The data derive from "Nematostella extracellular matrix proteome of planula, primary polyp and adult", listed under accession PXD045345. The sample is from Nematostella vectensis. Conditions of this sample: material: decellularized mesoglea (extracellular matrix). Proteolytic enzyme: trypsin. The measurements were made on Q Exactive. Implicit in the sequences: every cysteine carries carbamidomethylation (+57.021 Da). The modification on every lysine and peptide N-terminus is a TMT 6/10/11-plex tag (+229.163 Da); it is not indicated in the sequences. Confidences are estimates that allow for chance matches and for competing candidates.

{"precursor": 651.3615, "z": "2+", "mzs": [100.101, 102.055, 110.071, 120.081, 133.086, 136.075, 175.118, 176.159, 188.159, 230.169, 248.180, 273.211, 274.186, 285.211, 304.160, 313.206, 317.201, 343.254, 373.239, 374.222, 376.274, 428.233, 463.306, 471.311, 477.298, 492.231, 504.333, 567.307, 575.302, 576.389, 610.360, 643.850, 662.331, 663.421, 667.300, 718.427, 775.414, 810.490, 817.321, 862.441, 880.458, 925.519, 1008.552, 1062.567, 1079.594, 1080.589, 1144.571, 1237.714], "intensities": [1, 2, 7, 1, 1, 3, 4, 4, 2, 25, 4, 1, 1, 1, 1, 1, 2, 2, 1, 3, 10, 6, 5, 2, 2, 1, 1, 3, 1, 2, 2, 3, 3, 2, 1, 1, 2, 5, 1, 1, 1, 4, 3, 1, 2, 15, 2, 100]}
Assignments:
376.27 y1 +K
463.31 y2 +S
576.39 y3 +I
663.42 y4 +S
810.49 y5 +F
925.52 y6 +D
492.23 b2 +M[Oxidation]D
428.23 b2-CH4SO
575.30 b3-CH4SO
662.33 b4-CH4SO
775.41 b5-CH4SO
120.08 Imm-F
230.17 cleaved tag
Possible identities:
1. M[Oxidation]DFSISK, probability 90%
Chemical formula: C52[13C]8H98N10[15N]2O17S | Monoisotopic mass: 1300.7103 Da | Cleavages seen: 6 of 6 | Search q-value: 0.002 | Neutral mass: 1300.708 Da | Order not fixed by the main ion series: none